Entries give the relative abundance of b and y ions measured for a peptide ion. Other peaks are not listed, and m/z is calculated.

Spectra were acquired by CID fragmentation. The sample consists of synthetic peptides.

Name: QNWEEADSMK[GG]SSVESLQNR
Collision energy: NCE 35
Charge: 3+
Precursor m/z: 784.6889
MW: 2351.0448
(243.109, 4) b2
(265.656, 2) y4^2
(289.162, 8) y2
(373.693, 3) y6^2
(417.220, 28) y3
(423.227, 2) y7^2
(429.188, 5) b3
(466.743, 5) y8^2
(510.259, 5) y9^2
(530.305, 19) y4
(558.231, 9) b4
(617.337, 53) y5
(631.328, 22) y10^2
(667.278, 7) b10^2
(687.273, 8) b5
(696.849, 12) y11^2
(710.794, 11) b11^2
(740.365, 57) y12^2
(746.379, 100) y6
(754.310, 4) b12^2
(758.310, 13) b6
(797.878, 11) y13^2
(803.844, 2) b13^2
(833.397, 27) y14^2
(845.448, 36) y7
(868.365, 7) b14^2
(873.337, 5) b7
(897.918, 17) y15^2
(911.881, 4) b15^2
(932.480, 24) y8
(960.369, 7) b8
(962.439, 33) y16^2
(968.423, 5) b16^2
(1019.512, 30) y9
(1032.452, 6) b17^2
(1055.479, 49) y17^2
(1089.474, 3) b18^2
(1091.410, 9) b9
(1261.650, 3) y10

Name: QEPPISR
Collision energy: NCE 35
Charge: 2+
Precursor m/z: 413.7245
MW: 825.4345
(175.119, 3) y1
(258.108, 12) b2
(262.151, 19) y2
(285.174, 100) y5^2
(375.235, 3) y3
(472.288, 13) y4
(569.341, 31) y5

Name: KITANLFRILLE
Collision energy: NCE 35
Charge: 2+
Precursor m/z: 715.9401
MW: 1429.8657
(242.186, 2) b2
(261.145, 5) y2
(343.234, 1) b3
(414.271, 2) b4
(472.787, 5) b8^2
(487.313, 2) y4
(528.314, 2) b5
(529.329, 14) b9^2
(585.872, 71) b10^2
(641.398, 6) b6
(642.414, 100) b11^2
(643.414, 15) y5
(651.893, 4) y11^2
(788.466, 4) b7
(790.482, 18) y6
(903.566, 9) y7
(944.568, 8) b8
(1017.609, 12) y8
(1057.652, 8) b9
(1088.646, 9) y9
(1170.736, 11) b10
(1189.694, 34) y10
(1283.820, 2) b11
(1302.778, 12) y11

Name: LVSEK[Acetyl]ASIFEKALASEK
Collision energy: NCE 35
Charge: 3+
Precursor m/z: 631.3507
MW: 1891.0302
(213.160, 4) b2
(511.779, 1) y9^2
(611.838, 2) y11^2
(647.356, 4) y12^2
(732.409, 5) y13^2
(796.930, 5) y14^2
(840.446, 100) y15^2
(889.980, 4) y16^2

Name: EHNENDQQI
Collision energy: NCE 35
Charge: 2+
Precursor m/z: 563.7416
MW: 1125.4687
(260.160, 8) y2
(370.136, 3) b6^2
(388.219, 5) y3
(434.165, 16) b7^2
(498.194, 100) b8^2
(499.220, 2) y8^2
(503.246, 9) y4
(510.194, 7) b4
(617.289, 5) y5
(624.237, 8) b5
(739.264, 7) b6
(860.374, 3) y7
(867.323, 29) b7
(995.381, 14) b8
(997.433, 1) y8

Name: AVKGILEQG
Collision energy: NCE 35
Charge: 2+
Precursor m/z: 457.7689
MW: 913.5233
(171.113, 14) b2
(204.098, 22) y2
(291.702, 1) b6^2
(299.208, 10) b3
(333.140, 17) y3
(356.229, 13) b4
(420.253, 100) b8^2
(422.250, 2) y8^2
(446.225, 45) y4
(469.313, 55) b5
(559.309, 1) y5
(582.397, 49) b6
(616.330, 19) y6
(711.440, 49) b7
(744.425, 40) y7

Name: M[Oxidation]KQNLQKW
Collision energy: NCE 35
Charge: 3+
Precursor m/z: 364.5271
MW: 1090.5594
(205.097, 13) y1
(231.129, 3) y3^2
(259.623, 5) b4^2
(276.138, 5) b2
(287.671, 23) y4^2
(316.165, 36) b5^2
(333.192, 10) y2
(344.692, 8) y5^2
(380.195, 3) b6^2
(404.196, 5) b3
(408.722, 8) y6^2
(444.242, 28) b7^2
(461.251, 100) y3
(472.769, 15) y7^2
(518.239, 26) b4
(574.335, 8) y4